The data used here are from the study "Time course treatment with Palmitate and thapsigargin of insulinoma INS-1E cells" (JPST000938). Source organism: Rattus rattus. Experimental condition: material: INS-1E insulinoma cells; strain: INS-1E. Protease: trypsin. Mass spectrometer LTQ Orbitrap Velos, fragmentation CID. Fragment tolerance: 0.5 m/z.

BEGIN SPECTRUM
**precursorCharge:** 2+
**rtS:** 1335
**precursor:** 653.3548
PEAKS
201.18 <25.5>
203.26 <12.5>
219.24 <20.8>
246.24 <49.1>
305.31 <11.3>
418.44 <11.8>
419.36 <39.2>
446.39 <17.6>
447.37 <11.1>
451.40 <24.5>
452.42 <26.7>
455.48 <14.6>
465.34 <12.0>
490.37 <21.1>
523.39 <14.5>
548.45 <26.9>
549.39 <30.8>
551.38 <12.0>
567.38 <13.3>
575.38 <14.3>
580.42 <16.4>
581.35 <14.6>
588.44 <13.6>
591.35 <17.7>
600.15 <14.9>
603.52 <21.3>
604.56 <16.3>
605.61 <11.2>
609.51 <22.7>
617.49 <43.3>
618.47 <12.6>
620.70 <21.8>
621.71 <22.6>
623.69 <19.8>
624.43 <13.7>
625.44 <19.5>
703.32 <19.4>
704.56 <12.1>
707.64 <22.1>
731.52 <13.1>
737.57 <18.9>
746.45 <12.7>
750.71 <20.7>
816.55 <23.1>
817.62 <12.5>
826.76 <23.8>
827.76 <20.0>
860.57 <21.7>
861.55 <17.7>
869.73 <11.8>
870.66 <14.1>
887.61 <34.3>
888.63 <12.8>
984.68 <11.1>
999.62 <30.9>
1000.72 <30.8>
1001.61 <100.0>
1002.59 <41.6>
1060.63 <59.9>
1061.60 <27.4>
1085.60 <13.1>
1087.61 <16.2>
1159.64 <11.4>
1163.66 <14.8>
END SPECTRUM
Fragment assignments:
y2	246.24
y4	446.39
y5	575.38
y6	703.32
y7	816.55
y8	887.61
b1	419.36
b2	490.37
b3	603.52
b4	731.52
b5	860.57
b7	1060.63
y7 iso1	817.62
y8 iso1	888.63
b7 iso1	1061.60
Possible identities:
1. [+304.2054]-NALQEAEAR, probability 99%
PTMs: an iTRAQ 8-plex tag on the N-terminus
Calculated monoisotopic mass: 1304.6991 Da
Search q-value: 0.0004
Observed mass: 1304.695 Da
Residues the ladder does not order: A6-E7, A8-R9